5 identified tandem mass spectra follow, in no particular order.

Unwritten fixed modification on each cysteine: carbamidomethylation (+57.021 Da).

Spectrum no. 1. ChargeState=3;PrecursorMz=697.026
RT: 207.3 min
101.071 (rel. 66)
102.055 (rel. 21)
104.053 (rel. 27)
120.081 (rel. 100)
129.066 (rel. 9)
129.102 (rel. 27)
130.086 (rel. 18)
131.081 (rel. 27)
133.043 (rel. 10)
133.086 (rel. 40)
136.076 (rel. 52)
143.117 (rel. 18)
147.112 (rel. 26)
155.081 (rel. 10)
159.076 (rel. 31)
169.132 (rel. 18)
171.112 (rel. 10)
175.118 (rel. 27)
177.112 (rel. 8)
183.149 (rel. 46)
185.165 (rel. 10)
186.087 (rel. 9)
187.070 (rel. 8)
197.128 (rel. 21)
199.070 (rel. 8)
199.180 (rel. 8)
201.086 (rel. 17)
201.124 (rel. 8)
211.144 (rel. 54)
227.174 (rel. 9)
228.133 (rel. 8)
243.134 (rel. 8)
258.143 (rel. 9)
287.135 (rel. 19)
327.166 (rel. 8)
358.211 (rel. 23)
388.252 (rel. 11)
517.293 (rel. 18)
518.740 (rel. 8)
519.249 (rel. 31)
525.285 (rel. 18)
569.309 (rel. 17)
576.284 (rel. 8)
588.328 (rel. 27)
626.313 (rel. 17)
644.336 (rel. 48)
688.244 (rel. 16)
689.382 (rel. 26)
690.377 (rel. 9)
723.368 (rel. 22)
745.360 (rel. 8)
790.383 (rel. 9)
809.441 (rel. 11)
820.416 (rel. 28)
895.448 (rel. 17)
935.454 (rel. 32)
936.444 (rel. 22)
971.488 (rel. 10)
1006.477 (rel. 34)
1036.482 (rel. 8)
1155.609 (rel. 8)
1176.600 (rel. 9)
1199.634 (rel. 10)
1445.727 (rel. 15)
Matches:
1. SAQPLFPTAGLADMTAELQK: near certain, 99%
Chemical formula: C92H149N23O30S; Bond coverage: 12 of 19
Fragment assignments:
y1+: 147.11
y3+: 388.25
y4+: 517.29
y5+: 588.33
y6+: 689.38
y7+: 820.42
y8+: 935.45
y9+: 1006.48
y11+: 1176.60
y14+: 1445.73
y14++: 723.37
b2+: 159.08
b3+: 287.14
b6+: 644.34
y1-H2O+: 129.10
y1-NH3+: 130.09
y2-NH3+: 258.14
a2+: 131.08
int. PTAG: 327.17
int. PLF: 358.21
immonium Q: 101.07
immonium E: 102.06
immonium M: 104.05
immonium F: 120.08

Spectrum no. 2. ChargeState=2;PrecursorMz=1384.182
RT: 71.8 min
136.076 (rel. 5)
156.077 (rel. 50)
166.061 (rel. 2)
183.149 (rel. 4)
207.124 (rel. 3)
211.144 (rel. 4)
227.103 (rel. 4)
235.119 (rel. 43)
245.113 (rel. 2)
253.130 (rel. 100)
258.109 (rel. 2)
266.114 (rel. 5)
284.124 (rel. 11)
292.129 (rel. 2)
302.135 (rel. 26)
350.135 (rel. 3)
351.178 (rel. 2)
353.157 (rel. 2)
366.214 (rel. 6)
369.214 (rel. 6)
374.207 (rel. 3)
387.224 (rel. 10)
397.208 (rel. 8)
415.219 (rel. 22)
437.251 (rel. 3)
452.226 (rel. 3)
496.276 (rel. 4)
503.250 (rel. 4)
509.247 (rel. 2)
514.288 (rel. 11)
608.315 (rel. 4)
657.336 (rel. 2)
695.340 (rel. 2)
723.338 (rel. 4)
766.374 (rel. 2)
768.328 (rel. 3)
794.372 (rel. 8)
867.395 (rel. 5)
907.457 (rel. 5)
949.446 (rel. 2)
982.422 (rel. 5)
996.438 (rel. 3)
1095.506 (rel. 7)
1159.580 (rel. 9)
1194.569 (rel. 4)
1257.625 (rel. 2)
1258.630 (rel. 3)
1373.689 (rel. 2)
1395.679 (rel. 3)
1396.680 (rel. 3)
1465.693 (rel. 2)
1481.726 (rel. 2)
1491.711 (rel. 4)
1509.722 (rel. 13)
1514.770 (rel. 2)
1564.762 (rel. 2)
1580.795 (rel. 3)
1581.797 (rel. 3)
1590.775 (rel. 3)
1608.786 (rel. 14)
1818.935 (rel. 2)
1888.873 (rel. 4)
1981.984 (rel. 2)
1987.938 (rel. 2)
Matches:
1. (ac)-TTGIVLDSGDGVTHNVPIYEGYALPH: near certain, 99%
Chemical formula: C124H187N31O41; Bond coverage: 14 of 25
Fragment assignments:
y1+: 156.08
y2+: 253.13
y3+: 366.21
y4+: 437.25
y6+: 657.34
y8+: 949.45
y10+: 1159.58
b2+: 245.11
b3+: 302.14
b4+: 415.22
b5+: 514.29
b14+: 1395.68
b15+: 1509.72
b16+: 1608.79
b18+: 1818.94
b19+: 1981.98
y2-H2O+: 235.12
b2-H2O+: 227.10
b3-H2O+: 284.12
b4-H2O+: 397.21
b5-H2O+: 496.28
b15-H2O+: 1491.71
b16-H2O+: 1590.78
a4+: 387.22
a15+: 1481.73
a16+: 1580.80
int. PI-CO: 183.15
int. PI: 211.14
int. GYA: 292.13
int. YEG: 350.14
int. HNV: 351.18
int. THN: 353.16
int. PIY: 374.21
int. VTHN: 452.23
int. PIYE: 503.25
int. PIYEGY: 723.34
immonium Y: 136.08
b14+ isotope: 1396.68
a16+ isotope: 1581.80

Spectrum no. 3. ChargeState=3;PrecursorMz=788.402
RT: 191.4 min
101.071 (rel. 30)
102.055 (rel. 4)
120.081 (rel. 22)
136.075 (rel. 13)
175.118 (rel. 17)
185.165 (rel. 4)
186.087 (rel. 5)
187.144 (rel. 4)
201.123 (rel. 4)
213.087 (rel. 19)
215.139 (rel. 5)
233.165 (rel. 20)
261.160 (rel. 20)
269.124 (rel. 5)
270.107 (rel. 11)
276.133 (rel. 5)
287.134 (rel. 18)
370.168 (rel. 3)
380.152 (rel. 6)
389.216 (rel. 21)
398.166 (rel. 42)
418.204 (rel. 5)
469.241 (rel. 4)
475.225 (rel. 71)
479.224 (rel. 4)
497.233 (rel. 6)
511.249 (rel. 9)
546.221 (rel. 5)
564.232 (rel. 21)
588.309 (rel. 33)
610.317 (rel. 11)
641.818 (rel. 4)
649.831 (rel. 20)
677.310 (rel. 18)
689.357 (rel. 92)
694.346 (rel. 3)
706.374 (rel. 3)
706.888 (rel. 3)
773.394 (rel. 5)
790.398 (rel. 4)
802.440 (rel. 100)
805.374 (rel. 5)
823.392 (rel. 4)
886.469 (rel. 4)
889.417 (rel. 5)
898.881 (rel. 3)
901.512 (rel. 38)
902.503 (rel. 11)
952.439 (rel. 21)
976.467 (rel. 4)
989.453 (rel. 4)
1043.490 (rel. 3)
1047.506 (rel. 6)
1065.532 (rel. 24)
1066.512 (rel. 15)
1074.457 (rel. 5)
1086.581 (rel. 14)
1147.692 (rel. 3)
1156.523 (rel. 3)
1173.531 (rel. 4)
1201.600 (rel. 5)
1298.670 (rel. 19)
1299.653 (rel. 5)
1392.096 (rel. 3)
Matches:
1. (ac)-SSVEKSYELPDGQVITIGNER: very likely, 90%
Chemical formula: C101H163N27O38; Bond coverage: 12 of 20
Fragment assignments:
y1+: 175.12
y3+: 418.20
y4+: 475.23
y5+: 588.31
y6+: 689.36
y7+: 802.44
y8+: 901.51
y10+: 1086.58
y11+: 1201.60
y12+: 1298.67
y12++: 649.83
y13++: 706.37
b7+: 823.39
b8+: 952.44
y2-NH3+: 287.13
y19-NH3++: 1065.53
b7-H2O+: 805.37
b9-H2O+: 1047.51
a1+: 102.06
int. GQ: 186.09
int. IT-CO: 187.14
int. PD: 213.09
int. IT: 215.14
int. PDG: 270.11
int. PDGQ: 398.17
int. PDGQV: 497.23
int. PDGQVI: 610.32
immonium Q: 101.07
immonium Y: 136.08

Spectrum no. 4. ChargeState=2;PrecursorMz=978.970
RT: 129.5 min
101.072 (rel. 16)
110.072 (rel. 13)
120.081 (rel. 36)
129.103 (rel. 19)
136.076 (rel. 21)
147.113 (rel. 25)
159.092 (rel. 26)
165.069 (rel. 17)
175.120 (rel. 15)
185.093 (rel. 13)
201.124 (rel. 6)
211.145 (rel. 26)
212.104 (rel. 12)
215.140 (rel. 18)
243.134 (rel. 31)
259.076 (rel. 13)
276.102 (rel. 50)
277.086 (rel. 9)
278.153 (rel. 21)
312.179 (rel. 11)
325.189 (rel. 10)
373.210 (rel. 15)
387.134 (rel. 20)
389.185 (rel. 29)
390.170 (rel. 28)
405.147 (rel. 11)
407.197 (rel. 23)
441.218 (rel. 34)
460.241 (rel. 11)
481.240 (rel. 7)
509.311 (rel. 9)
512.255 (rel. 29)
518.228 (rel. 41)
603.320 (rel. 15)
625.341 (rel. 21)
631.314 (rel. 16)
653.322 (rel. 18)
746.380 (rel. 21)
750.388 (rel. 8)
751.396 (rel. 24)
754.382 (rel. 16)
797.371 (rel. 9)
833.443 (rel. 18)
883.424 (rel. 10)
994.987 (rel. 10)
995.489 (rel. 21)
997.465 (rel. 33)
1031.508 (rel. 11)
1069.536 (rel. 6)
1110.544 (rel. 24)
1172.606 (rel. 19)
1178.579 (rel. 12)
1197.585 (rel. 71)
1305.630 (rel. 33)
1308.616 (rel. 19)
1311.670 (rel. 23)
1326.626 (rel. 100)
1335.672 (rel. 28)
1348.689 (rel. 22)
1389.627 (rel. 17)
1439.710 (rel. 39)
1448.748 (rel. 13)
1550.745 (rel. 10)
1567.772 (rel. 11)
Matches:
1. LEM(ox)QIESLNEELAYMK: near certain, 99%
Chemical formula: C84H137N19O30S2; Bond coverage: 14 of 15
Fragment assignments:
y1+: 147.11
y2+: 278.15
y3+: 441.22
y4+: 512.26
y5+: 625.34
y6+: 754.38
y7+: 883.42
y8+: 997.47
y9+: 1110.54
y10+: 1197.59
y11+: 1326.63
y12+: 1439.71
y13+: 1567.77
b2+: 243.13
b3+: 390.17
b4+: 518.23
b5+: 631.31
y1-H2O+: 129.10
y11-H2O+: 1308.62
y13-NH3+: 1550.75
a2+: 215.14
a5+: 603.32
int. SL: 201.12
int. EM(ox)-H2O: 259.08
int. M(ox)Q: 276.10
int. EM(ox): 277.09
int. EM(ox)Q-H2O: 387.13
int. M(ox)QI: 389.19
int. EM(ox)Q: 405.15
immonium Q: 101.07
immonium Y: 136.08

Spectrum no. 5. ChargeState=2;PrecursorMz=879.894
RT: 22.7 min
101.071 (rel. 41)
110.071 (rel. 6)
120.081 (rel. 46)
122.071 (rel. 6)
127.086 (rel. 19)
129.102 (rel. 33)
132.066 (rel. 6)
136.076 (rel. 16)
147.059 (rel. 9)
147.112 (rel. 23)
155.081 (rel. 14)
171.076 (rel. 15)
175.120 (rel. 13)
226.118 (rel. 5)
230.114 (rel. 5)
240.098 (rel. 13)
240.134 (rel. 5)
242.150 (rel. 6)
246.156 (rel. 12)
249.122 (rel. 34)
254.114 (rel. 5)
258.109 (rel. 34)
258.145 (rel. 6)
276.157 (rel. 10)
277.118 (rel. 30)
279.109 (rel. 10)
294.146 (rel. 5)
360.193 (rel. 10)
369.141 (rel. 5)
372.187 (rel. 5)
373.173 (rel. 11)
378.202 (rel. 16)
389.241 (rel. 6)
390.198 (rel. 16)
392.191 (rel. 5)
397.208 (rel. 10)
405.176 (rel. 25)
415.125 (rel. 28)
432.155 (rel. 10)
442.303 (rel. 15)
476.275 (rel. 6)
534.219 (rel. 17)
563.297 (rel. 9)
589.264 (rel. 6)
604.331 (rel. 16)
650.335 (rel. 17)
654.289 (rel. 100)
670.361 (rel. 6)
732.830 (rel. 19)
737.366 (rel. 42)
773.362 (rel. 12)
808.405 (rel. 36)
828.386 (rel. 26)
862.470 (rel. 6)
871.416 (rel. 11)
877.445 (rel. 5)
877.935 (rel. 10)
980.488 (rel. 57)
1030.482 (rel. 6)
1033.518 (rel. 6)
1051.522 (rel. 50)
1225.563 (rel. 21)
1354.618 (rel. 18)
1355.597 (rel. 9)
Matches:
1. (carb)-FEQEMATAASSSSLEK: near certain, 99%
Chemical formula: C72H115N19O30S; Bond coverage: 10 of 15
Fragment assignments:
y1+: 147.11
y2+: 276.16
y3+: 389.24
y4+: 476.28
y5+: 563.30
y6+: 650.34
y7+: 737.37
y8+: 808.41
y10+: 980.49
y11+: 1051.52
y1-H2O+: 129.10
y2-H2O+: 258.15
y11-H2O+: 1033.52
int. AAS: 230.11
immonium Q: 101.07
immonium F: 120.08

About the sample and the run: Organism(s): Homo sapiens. Fragmentation technique: HCD.